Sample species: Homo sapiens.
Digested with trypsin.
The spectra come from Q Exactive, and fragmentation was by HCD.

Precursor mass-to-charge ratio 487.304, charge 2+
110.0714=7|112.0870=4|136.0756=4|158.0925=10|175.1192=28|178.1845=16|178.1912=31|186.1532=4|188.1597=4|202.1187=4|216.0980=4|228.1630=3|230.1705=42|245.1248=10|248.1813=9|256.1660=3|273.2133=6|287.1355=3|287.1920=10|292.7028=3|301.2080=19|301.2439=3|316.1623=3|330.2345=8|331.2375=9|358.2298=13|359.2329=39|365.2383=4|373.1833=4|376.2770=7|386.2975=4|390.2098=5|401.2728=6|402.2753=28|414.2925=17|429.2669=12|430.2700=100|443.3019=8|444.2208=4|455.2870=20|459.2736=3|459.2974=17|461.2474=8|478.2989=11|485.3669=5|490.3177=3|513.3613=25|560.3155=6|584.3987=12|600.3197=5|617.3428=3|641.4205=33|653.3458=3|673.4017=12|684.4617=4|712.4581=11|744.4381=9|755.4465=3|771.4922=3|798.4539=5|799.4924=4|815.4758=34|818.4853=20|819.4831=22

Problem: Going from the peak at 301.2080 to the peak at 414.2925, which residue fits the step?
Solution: It works out to 113.0845, which fits leucine or isoleucine (L/I) (residue mass 113.0841).

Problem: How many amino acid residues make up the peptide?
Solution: 8 residues long.

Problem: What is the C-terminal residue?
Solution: Arginine [R].

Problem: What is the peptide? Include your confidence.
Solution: [TMT6plex]-ALVAGASR
Estimated confidence: 0.99
Competing matches: none

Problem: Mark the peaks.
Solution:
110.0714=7 unassigned|112.0870=4 immonium R-NH3|136.0756=4 unassigned|158.0925=10 y1-NH3+|175.1192=28 y1+|178.1845=16 unassigned|178.1912=31 unassigned|186.1532=4 unassigned|188.1597=4 unassigned|202.1187=4 unassigned|216.0980=4 int(GAS)|228.1630=3 unassigned|230.1705=42 cleaved tag|245.1248=10 y2-NH3+|248.1813=9 unassigned|256.1660=3 unassigned|273.2133=6 a1+|287.1355=3 int(AGAS)|287.1920=10 unassigned|292.7028=3 unassigned|301.2080=19 b1+|301.2439=3 unassigned|316.1623=3 y3-NH3+|330.2345=8 unassigned|331.2375=9 unassigned|358.2298=13 unassigned|359.2329=39 unassigned|365.2383=4 unassigned|373.1833=4 y4-NH3+|376.2770=7 unassigned|386.2975=4 a2+|390.2098=5 y4+|401.2728=6 unassigned|402.2753=28 unassigned|414.2925=17 b2+|429.2669=12 unassigned|430.2700=100 unassigned|443.3019=8 unassigned|444.2208=4 y5-NH3+|455.2870=20 unassigned|459.2736=3 unassigned|459.2974=17 unassigned|461.2474=8 y5+|478.2989=11 precursor-H2O++|485.3669=5 a3+|490.3177=3 unassigned|513.3613=25 b3+|560.3155=6 y6+|584.3987=12 b4+|600.3197=5 unassigned|617.3428=3 unassigned|641.4205=33 b5+|653.3458=3 unassigned|673.4017=12 y7+|684.4617=4 a6+|712.4581=11 b6+|744.4381=9 unassigned|755.4465=3 unassigned|771.4922=3 a7+|798.4539=5 unassigned|799.4924=4 b7+|815.4758=34 unassigned|818.4853=20 unassigned|819.4831=22 unassigned

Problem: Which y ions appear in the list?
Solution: y1, y4, y5, y6 and y7.